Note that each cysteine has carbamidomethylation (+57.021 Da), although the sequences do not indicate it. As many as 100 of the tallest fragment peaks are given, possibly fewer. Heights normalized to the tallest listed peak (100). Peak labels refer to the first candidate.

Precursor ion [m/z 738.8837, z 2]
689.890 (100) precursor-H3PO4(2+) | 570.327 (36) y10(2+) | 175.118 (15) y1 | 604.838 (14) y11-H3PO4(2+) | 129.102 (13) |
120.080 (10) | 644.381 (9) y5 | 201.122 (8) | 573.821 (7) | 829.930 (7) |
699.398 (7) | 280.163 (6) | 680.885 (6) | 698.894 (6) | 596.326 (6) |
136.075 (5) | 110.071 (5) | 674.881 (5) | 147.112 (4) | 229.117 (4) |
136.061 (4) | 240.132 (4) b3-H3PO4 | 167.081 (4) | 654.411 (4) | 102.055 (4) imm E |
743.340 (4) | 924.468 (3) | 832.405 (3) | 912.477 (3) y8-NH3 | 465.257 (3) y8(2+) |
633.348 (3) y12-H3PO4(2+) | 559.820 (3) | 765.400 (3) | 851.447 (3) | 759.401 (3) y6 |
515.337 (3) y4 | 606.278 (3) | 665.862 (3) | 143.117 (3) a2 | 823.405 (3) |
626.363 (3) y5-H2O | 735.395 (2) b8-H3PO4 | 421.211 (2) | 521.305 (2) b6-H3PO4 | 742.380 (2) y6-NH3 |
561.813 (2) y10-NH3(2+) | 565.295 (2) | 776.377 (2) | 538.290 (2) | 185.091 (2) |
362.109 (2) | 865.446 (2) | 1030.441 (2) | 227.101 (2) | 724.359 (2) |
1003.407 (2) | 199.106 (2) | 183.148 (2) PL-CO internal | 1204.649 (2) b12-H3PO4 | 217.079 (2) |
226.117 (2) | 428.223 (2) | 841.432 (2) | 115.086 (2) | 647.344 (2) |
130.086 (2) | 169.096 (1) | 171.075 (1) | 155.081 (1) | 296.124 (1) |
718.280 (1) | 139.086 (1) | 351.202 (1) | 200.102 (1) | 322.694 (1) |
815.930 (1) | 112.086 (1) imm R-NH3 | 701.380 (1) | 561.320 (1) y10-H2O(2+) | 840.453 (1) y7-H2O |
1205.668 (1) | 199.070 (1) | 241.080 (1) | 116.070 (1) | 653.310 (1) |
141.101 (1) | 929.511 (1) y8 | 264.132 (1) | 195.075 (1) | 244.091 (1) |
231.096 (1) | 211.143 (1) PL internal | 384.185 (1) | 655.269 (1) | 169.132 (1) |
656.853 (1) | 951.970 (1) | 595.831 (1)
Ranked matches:
#1 LGS(+79.97)PLAVDEALRR 99%
Calculated monoisotopic mass: 1475.7497 Da | Error: +2.1 ppm | Cleavages seen: 6 of 12 | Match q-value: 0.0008

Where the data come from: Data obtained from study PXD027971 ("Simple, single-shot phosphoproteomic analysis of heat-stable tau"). Species listed for the study: Macaca mulatta and Rattus norvegicus. Conditions of this sample: material: dorsolateral prefrontal cortex; time: 25.3 years of age; age group: aged; extract: heat-stable fraction, TiO2 phosphopeptide enrichment. enzyme=trypsin. Spectra from Q Exactive.